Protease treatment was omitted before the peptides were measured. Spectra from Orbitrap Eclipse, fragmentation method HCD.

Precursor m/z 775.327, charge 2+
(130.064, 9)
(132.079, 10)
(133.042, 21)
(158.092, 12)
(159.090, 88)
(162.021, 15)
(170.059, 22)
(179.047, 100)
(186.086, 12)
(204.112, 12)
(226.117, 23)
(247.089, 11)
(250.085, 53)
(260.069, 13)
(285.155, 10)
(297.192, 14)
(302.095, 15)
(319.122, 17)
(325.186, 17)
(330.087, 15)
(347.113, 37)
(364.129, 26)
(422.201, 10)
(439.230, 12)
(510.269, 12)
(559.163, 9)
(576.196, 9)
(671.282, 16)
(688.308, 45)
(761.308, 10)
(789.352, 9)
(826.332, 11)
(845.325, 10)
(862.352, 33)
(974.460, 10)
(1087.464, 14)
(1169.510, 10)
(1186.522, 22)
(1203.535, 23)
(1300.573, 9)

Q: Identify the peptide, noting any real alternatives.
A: WC[Carbamidomethyl]NDGKTPGAVNAC[Carbamidomethyl]
Probability: 0.99

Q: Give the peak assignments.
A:
y1	179.047
Imm-W	159.090
y2	250.085
y7	688.308
b2	347.113
b7	862.352
y3	364.129
y12	1203.535
internal PGA	226.117
b11	1186.522
Imm-C(cam)	133.042
a2	319.122
internal PGAV	325.186
y7-NH3	671.282
b10	1087.464
internal PGAVN	439.230
internal NA	186.086
internal PGAVNA	510.269
internal NA-CO	158.092
y10	974.460
b7-NH3	845.325
internal AVN	285.155
b11-NH3	1169.510
b6	761.308
b4	576.196
y8	789.352
b4-NH3	559.163
b12	1300.573